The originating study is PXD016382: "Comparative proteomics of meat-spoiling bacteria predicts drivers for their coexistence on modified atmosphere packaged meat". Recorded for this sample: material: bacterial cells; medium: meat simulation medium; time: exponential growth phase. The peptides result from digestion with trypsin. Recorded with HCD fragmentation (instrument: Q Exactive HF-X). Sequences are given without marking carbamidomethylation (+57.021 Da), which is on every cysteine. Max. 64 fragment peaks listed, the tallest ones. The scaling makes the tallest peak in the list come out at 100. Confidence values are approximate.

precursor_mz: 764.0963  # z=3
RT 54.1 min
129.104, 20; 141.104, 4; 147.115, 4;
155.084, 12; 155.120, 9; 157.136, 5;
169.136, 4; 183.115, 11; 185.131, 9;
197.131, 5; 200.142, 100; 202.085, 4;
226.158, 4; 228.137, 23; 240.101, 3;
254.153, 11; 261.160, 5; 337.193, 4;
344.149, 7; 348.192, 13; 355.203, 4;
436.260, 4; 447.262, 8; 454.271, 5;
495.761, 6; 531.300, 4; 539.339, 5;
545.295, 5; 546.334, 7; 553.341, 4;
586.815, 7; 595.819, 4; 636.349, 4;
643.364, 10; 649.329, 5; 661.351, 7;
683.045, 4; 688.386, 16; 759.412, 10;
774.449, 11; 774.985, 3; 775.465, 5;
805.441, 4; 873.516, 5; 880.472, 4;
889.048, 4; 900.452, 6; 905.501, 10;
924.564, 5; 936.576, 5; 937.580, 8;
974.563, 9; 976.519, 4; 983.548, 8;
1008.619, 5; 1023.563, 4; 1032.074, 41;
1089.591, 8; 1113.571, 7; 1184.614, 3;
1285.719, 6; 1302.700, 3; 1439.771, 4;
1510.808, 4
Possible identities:
1. NIPGVTVVAHDNVTVLDVVSNK 99%
Elemental formula: C100H168N28O33
Precursor error: +14.9 ppm
Measured neutral mass: 2289.267 Da
Assigned peaks: {"200.142": "a2", "1032.074": "y20^2", "228.137": "b2", "129.104": "y1-18", "688.386": "y20^3", "348.192": "y3", "155.084": "PG internal", "254.153": "PGV internal", "774.449": "y7", "905.501": "y17^2", "974.563": "y9", "447.262": "y4", "983.548": "y19^2", "546.334": "y5", "454.271": "PGVTV internal", "873.516": "y8", "261.160": "y2", "355.203": "PGVT internal", "553.341": "PGVTVV internal", "147.115": "y1", "1023.563": "y20-17^2", "1510.808": "y14", "805.441": "y15^2", "202.085": "SN internal", "1439.771": "y13", "1302.700": "y12"}